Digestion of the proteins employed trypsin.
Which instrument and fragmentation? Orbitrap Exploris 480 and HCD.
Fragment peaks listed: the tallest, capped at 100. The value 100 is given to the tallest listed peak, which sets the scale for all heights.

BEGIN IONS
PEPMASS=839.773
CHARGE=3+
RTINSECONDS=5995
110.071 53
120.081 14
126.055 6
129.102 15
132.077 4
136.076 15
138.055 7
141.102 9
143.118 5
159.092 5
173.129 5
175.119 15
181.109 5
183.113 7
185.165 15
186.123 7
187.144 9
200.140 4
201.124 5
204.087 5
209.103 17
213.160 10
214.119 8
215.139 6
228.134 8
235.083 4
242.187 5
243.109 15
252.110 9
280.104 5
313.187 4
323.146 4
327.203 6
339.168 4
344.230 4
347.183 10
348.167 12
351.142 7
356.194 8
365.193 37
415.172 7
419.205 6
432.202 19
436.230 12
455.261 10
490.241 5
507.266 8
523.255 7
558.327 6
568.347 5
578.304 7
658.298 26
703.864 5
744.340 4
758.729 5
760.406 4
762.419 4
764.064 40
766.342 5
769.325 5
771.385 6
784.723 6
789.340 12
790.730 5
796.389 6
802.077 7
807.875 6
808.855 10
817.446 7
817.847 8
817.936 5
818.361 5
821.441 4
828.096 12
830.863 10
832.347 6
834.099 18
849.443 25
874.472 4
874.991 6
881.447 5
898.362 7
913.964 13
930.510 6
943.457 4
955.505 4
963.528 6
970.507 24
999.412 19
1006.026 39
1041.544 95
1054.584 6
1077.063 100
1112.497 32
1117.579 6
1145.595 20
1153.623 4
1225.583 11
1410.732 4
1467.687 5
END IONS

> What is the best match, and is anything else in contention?
LNHAAALEGGPRFEVALLPEPC[+57.0215]R
ID confidence: almost certain

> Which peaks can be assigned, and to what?
110.071  immonium H
120.081  immonium F
175.119  y(1)
181.109  HA-CO internal
200.140  a(2)
209.103  HA internal
214.119  AAA internal
228.134  b(2)
252.110  NH internal
323.146  NHA internal
347.183  b(3)-H2O
348.167  b(3)-NH3
365.193  b(3)
415.172  y(3)-NH3
419.205  b(4)-NH3
432.202  y(3)
436.230  b(4)
490.241  b(5)-NH3
507.266  b(5)
578.304  b(6)
658.298  y(5)
764.064  y(21)+++
771.385  y(6)
802.077  y(22)+++
834.099  prec-NH3+++
849.443  y(15)++
913.964  y(16)++
930.510  b(18)++
955.505  y(8)
970.507  y(17)++
1006.026  y(18)++
1041.544  y(19)++
1077.063  y(20)++
1145.595  y(21)++
Another precursor seems to contribute: VINQILTEMDGMSTK, charge 2, m/z 840.42; its peaks: b(2) 213.160, b(3) 327.203, b(4) 455.261, y(5) 523.255, b(5) 568.347, y(7) 769.325, y(8) 898.362, y(9) 999.412, y(10) 1112.497, y(11) 1225.583, y(13) 1467.687